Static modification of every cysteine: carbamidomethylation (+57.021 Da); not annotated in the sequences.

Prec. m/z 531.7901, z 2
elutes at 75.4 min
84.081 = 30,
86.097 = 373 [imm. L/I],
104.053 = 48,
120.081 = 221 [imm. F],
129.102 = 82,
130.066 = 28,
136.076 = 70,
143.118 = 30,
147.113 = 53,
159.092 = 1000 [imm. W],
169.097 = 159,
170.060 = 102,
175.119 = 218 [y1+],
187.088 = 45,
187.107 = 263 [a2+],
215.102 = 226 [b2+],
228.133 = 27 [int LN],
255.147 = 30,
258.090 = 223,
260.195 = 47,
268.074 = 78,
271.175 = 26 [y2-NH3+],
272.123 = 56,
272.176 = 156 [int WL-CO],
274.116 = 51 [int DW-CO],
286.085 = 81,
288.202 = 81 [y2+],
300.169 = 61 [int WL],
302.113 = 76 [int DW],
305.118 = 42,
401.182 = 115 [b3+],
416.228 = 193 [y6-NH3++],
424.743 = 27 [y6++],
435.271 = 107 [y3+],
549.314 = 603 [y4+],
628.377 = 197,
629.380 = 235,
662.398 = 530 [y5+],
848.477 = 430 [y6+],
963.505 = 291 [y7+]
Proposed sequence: VDWLNFLR
Match probability: 99%
Intensity explained: 76% | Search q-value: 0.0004 | Source protein: Uncharacterized protein (PSYICH_LOCUS12001, A0A9P0D0J7) | Taxon: Psylliodes chrysocephalus | Stretches of unproven order: none

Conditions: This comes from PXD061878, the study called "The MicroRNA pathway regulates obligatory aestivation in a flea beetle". The sample under study is from Psylliodes chrysocephalus. Sample details: material: whole body, adult females (pool of 4). Proteins were cut into peptides with trypsin. Instrument: Q Exactive, HCD.